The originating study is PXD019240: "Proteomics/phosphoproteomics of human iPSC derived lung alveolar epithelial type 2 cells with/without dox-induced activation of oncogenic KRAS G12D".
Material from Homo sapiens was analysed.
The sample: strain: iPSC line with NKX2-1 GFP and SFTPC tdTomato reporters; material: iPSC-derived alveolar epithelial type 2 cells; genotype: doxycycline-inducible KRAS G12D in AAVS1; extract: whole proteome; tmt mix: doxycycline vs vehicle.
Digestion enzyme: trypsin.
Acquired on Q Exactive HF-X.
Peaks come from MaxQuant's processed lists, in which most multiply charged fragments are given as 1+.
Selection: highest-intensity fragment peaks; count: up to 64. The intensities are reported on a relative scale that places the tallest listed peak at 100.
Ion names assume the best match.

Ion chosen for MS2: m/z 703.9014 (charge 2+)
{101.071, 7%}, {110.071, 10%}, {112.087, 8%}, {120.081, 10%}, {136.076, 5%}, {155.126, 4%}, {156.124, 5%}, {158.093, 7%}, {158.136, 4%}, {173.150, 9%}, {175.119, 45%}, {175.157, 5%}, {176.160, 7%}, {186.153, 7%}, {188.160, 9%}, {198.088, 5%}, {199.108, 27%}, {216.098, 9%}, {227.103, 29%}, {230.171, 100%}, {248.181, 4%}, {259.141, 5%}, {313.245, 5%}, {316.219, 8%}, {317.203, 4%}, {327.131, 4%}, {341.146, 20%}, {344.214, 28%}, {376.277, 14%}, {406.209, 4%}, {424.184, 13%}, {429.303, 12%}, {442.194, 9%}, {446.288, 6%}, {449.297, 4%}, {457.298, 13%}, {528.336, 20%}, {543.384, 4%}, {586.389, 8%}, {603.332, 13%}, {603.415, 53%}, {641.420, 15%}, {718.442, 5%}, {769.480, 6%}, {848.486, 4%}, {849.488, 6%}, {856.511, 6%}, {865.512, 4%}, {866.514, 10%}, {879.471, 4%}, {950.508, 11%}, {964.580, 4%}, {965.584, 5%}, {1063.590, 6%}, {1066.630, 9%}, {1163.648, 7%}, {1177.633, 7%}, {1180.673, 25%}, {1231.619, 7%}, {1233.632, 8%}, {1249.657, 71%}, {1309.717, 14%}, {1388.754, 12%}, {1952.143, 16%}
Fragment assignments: y1 (175.119) | y7 (879.471) | y8 (950.508) | y9 (1063.590) | b1 (344.214) | b2 (457.298) | b3 (528.336) | b4 (641.420) | b5 (769.480) | b6 (856.511) | y1-NH3 (158.093) | y2-NH3 (259.141) | y3-NH3 (406.209) | a1 (316.219) | a2 (429.303) | Q immonium (101.071) | R-NH3 immonium (112.087) | F immonium (120.081) | tag ion (230.171)
Likeliest peptide: (+229.16)-NIAIQSQFTR
Chance of being right: 0.99
Lower-ranked matches: nothing close
Modified residues: a TMT 6/10/11-plex tag on the N-terminus; Calculated monoisotopic mass: 1405.7881 Da; Precursor error: +0.1 ppm; Bonds covered: 7 of 9; Protein: Nucleoprotein TPR (TPR, P12270); Order not shown by the fragments: Q7-T9